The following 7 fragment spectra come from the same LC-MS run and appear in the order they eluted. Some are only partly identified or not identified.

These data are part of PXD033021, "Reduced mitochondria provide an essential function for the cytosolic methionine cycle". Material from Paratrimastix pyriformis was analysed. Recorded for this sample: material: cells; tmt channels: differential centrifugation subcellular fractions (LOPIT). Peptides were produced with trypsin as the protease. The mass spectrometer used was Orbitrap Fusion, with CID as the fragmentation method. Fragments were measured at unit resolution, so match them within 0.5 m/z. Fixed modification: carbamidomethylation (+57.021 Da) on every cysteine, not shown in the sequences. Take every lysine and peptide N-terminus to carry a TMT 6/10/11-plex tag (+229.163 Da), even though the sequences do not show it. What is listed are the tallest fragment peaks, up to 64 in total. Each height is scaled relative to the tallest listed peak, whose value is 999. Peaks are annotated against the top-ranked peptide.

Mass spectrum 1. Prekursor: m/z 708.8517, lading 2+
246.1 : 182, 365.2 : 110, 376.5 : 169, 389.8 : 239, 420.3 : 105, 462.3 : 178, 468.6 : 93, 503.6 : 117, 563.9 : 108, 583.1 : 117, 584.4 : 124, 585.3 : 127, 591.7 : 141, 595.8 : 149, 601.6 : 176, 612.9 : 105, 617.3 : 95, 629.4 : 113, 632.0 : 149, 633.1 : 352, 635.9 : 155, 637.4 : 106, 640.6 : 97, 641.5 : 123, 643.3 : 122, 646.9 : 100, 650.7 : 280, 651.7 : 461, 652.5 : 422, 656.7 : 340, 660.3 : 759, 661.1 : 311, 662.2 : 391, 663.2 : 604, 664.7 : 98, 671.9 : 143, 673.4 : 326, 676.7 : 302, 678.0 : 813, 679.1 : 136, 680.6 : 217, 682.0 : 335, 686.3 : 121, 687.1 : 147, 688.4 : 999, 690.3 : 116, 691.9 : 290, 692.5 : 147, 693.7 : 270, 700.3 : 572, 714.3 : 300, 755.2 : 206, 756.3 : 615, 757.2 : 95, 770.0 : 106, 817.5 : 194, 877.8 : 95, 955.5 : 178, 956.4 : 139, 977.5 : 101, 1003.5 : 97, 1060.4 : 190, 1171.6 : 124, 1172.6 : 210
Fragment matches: 246.1 is y2 +AR, 462.3 is y4 +SE, 662.2 is y6 +AE, 640.6 is b5, 955.5 is b8 +DAE, 1171.6 is b10 +SE, 956.4 is b8 M+1
Top candidate: QGPAGDAESEAR - tentative, 45%; or anything else - tentative, 55%

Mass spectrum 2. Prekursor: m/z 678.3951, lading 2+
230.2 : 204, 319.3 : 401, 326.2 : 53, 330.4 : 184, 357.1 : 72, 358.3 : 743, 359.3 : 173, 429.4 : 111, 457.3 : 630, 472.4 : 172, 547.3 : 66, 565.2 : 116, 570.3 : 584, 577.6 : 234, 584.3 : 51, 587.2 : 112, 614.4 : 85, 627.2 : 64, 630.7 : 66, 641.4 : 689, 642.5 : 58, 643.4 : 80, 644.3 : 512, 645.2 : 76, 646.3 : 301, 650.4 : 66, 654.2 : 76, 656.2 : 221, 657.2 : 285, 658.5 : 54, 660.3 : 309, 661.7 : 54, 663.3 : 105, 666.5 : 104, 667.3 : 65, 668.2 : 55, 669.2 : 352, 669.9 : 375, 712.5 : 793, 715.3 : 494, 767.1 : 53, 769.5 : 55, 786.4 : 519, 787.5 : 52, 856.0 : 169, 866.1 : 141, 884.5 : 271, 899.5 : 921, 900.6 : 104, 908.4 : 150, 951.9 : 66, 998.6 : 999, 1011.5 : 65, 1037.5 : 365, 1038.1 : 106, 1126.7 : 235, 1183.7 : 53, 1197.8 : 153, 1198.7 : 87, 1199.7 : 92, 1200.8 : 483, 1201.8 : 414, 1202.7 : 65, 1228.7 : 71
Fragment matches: 319.3 is y3 +SGR, 547.3 is y5 +VQ[+0.9840], 644.3 is y6 +P, 715.3 is y7 +A, 786.4 is y8 +A, 899.5 is y9 +L, 998.6 is y10 +V, 358.3 is b1 +Q, 457.3 is b2 +V, 570.3 is b3 +L, 641.4 is b4 +A, 712.5 is b5 +A, 1037.5 is b8 +PVQ[+0.9840], 769.5 is y8-NH3, 429.4 is a2, 669.9 is precursor-H2O^2, 359.3 is b1 M+1, 642.5 is b4 M+1, 645.2 is y6 M+1, 787.5 is y8 M+1, 900.6 is y9 M+1
Top candidate: QVLAAPVQ[+0.9840]SGR - firm, 99%
Intensity explained: 58%

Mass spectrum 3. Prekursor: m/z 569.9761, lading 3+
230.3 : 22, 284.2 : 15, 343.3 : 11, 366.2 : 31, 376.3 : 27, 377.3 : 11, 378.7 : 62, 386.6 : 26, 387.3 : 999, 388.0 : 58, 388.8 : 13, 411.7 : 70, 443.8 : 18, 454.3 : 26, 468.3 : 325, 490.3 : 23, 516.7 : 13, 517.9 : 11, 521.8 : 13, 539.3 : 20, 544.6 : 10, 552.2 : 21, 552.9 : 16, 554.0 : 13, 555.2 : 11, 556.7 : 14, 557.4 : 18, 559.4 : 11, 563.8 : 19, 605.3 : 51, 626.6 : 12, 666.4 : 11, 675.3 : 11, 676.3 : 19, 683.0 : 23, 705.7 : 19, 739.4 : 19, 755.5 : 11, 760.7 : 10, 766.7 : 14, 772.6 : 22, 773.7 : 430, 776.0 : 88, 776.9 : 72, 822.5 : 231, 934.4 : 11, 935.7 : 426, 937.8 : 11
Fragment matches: 376.3 is y1 +K, 490.3 is y2 +N, 605.3 is y3 +N[+0.9840], 773.7 is y5 +PA, 387.3 is y5^2, 822.5 is b5, 411.7 is b5^2, 935.7 is b6 +I, 468.3 is b6^2, 552.2 is b8^2 +PA
Top candidate: FVDCAIPAN[+0.9840]NK - good, 90%; or FVDCAIPANN[+0.9840]K - speculative, 10%
Positional isomers that this scan does not fully resolve.
Intensity explained: 76%

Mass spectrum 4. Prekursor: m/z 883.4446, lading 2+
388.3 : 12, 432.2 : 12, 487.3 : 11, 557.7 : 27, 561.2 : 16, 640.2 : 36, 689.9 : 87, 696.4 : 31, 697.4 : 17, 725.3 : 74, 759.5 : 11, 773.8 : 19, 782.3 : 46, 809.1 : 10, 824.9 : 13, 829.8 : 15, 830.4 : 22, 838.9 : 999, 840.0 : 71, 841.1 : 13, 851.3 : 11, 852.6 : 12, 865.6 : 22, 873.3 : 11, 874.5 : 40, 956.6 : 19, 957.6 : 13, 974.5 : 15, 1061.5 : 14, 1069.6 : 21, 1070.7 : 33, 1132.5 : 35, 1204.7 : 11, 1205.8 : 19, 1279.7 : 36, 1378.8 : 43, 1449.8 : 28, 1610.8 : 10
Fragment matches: 388.3 is y4, 487.3 is y5 +V, 1061.5 is b8, 1132.5 is b9 +A, 1279.7 is b10 +F, 1378.8 is b11 +V, 1449.8 is b12 +A, 874.5 is precursor-H2O^2
Top candidate: AAEEENTSAFVANIA - good, 90%
Intensity explained: 11%

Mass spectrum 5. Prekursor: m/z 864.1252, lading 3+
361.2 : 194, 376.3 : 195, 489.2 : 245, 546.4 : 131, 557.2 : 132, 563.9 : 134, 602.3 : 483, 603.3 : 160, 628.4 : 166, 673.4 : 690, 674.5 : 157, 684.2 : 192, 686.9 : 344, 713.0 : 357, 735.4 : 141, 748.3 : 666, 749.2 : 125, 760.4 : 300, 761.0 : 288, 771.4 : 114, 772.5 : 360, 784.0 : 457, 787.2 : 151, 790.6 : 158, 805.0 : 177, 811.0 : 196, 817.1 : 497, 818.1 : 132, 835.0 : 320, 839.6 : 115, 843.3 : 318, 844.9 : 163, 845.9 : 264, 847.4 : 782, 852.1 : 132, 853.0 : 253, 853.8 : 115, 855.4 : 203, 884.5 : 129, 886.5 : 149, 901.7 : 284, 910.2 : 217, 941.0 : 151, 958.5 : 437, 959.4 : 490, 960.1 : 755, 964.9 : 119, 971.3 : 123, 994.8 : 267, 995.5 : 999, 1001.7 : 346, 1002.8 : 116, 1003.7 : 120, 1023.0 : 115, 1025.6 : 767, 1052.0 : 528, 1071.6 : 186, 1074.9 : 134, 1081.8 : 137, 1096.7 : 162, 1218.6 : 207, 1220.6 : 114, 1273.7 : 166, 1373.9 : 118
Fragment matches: 361.2 is y3 +DAR, 489.2 is y4 +Q, 602.3 is y5 +I, 673.4 is y6 +A, 772.5 is y7 +V, 958.5 is y9 +GE, 1071.6 is y10 +L, 1218.6 is y11 +F, 853.0 is y17^2, 557.2 is b3 +DIV, 771.4 is b5 +TL, 886.5 is b6 +D, 1273.7 is b11, 686.9 is b12^2 +V, 760.4 is b13^2 +F, 817.1 is b14^2 +L, 845.9 is b15^2 +G, 910.2 is b16^2 +E, 959.4 is b17^2 +V, 1052.0 is b19^2 +AI, 884.5 is y8-NH3, 628.4 is b11-H2O^2, 603.3 is y5 M+1, 674.5 is y6 M+1
Top candidate: DIVTLDGGSGEVFLGEVAIQDAR - firm, 99%
Intensity explained: 40%

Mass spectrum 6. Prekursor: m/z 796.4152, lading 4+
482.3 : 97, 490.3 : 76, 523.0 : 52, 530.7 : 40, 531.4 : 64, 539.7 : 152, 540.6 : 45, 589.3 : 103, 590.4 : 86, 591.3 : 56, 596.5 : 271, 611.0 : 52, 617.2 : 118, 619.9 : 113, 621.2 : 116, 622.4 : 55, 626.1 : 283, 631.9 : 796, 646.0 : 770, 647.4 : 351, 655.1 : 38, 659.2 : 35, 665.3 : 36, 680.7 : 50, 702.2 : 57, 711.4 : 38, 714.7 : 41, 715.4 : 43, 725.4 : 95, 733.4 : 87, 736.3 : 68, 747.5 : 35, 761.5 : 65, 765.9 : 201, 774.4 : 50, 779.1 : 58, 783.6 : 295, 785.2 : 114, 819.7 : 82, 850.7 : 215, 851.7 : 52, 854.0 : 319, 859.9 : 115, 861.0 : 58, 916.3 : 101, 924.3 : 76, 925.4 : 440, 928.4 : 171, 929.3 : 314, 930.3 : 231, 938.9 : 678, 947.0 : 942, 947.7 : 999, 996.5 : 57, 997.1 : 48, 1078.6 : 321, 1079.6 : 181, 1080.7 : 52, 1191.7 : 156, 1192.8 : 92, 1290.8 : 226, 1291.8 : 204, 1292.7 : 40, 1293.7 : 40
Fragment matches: 589.3 is y6, 733.4 is y12^2, 819.7 is y14^2 +TA, 947.0 is y17^2 +PSA, 490.3 is b2 +FI, 1078.6 is b7, 1191.7 is b8 +L, 596.5 is b8^2, 1290.8 is b9 +V, 646.0 is b9^2, 859.9 is b14^2, 850.7 is b5 or b14-H2O^2, 1079.6 is b7 M+1, 1192.8 is b8 M+1, 1291.8 is b9 M+1
Top candidate: FIMDNLDLVPSATAPADTPKPLSTTA and a calcium ion in place of two protons (+37.947 Da), position not fixed by the fragments - tentative, 40%; or anything else - tentative, 60%

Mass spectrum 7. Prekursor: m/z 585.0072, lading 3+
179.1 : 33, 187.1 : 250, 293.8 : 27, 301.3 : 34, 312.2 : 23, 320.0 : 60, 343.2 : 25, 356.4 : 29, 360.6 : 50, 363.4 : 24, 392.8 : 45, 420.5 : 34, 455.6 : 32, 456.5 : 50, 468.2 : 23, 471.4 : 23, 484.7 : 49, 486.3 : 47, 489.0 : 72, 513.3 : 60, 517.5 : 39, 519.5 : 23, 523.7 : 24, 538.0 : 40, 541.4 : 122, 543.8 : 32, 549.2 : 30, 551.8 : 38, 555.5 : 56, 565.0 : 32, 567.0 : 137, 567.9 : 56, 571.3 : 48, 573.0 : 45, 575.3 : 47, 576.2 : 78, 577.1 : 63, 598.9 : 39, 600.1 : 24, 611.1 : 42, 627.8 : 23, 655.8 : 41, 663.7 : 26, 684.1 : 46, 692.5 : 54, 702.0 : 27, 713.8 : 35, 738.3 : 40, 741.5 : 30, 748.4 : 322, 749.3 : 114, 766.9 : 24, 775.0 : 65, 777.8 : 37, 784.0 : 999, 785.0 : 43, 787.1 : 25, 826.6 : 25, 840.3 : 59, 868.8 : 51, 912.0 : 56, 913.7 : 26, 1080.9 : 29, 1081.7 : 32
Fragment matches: 187.1 is y2 +PA, 571.3 is y7, 513.3 is b3 +VAL, 741.5 is b5 +DI, 1081.7 is b9, 541.4 is b9^2, 748.4 is b14^2, 784.0 is b15^2 +A, 301.3 is a1
Top candidate: VALDIVAGLTQGGAAPA - good, 90%
Intensity explained: 45%